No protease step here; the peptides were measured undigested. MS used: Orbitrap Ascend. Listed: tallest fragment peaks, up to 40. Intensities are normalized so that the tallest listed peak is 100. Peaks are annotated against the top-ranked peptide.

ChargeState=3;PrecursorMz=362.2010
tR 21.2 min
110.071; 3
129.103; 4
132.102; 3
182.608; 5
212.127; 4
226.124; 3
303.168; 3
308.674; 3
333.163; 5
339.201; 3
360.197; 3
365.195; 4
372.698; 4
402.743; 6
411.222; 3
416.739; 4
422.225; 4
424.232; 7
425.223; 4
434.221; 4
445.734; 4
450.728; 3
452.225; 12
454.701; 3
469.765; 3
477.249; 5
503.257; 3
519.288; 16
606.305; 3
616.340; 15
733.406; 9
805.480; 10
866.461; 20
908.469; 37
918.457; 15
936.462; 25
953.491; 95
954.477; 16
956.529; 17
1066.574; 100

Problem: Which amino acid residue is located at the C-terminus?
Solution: Leucine or isoleucine (L/I).

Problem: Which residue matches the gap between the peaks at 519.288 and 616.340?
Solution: The match is proline (P): gap 97.052, residue mass 97.053.

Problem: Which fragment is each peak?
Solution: {"132.102": "y(1)+ +L", "519.288": "y(5)+", "616.340": "y(6)+ +P", "308.674": "y(6)++", "956.529": "y(9)+ +PRS", "866.461": "b(8)+", "953.491": "b(9)+ +S", "477.249": "b(9)++", "469.765": "y(9)-H2O++", "365.195": "b(3)-NH3+", "182.608": "b(3)-H2O++", "452.225": "b(4)-NH3+", "226.124": "b(4)-H2O++", "606.305": "b(6)-NH3+", "425.223": "b(8)-NH3++", "936.462": "b(9)-NH3+"}

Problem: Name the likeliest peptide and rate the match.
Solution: QPRSPGRSSL
Est. probability: 99%

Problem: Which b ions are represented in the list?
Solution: b8 and b9.

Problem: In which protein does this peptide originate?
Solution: Protein Aster-C (GRAMD1C, Q8IYS0), residues 217 to 226.